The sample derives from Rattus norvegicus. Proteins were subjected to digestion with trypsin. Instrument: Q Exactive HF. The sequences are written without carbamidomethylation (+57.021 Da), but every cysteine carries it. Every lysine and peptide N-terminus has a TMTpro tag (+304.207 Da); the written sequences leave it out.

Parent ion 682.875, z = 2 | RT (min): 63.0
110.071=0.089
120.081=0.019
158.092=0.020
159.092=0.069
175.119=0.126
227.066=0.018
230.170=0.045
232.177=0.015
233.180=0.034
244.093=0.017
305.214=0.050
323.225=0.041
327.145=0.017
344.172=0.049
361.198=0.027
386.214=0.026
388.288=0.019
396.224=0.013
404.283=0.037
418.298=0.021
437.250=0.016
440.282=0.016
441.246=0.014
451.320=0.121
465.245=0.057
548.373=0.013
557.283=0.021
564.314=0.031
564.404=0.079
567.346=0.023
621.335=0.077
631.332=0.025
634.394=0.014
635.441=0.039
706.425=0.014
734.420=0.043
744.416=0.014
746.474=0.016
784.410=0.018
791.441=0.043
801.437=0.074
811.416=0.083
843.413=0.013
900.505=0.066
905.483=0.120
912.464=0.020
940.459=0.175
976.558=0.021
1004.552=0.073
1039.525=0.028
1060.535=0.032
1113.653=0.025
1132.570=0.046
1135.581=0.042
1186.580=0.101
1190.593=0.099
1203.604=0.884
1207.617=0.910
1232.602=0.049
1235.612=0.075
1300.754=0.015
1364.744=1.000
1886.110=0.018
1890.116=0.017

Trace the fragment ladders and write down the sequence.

For precursor m/z 682.875 and charge 2+: neutral mass 1363.735 Da.

Stepping through the y ions from the C-terminus, beginning from water plus a proton (19.018):
y1 175.119: +156.101 = R
y2 361.198: +186.079 = W
y 631.332: +270.134 = a gap that fits N + R (order open)
y 744.416: +113.084 = L/I
y 801.437: +57.021 = G
y 900.505: +99.068 = V
The whole peptide (MH+) lies 464.24 above the last y ion, matching C(+57.02) with the terminal +304.21

The b ions, taken from the N-terminus, build up from a proton (1.007):
b1 465.245: +464.238 = C(+57.02) with the terminal +304.21
b2 564.314: +99.069 = V
b3 621.335: +57.021 = G
b4 734.420: +113.085 = L/I
b5 791.441: +57.021 = G
b6 905.483: +114.042 = N
b7 1004.552: +99.069 = V
Last b -> MH+ - H2O (whole peptide): 342.18 = a gap that fits R + W (order open)

Calculated mass 1363.736 Da; matched peptide CVGLGNVWR. Telling L from I takes more than these masses.

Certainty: near certain
Peak identities: 158.092 y1-NH3 | 159.092 imm W | 175.119 y1 | 305.214 whole tag | 344.172 y2-NH3 | 361.198 y2 | 437.250 a1 | 465.245 b1 | 557.283 y4-NH3 | 564.314 b2 | 621.335 b3 | 631.332 y5 | 706.425 a4 | 734.420 b4 | 744.416 y6 | 784.410 y7-NH3 | 791.441 b5 | 801.437 y7 | 900.505 y8 | 905.483 b6 | 976.558 a7 | 1004.552 b7 | 1364.744 prec